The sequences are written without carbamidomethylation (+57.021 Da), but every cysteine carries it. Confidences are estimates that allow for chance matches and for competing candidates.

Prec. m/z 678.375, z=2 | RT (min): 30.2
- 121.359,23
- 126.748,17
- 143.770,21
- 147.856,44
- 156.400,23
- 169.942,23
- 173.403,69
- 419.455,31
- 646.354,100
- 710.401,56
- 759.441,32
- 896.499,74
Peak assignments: y(6) (646.354), b(6) (710.401), y(7) (759.441), y(8) (896.499)
Assignment: FLAQHLPTSSVR (probable, 90%)
PTMs: none; Bonds covered: 3 of 11; Precursor neutral mass: 1354.735 Da

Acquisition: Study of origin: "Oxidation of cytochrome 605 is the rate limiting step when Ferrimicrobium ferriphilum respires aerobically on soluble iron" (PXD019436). Taxon: Ferrimicrobium acidiphilum DSM 19497. The sample: strain: DSM 19497; material: cells. Proteolytic enzyme: trypsin. Which instrument and fragmentation? Orbitrap Fusion and HCD.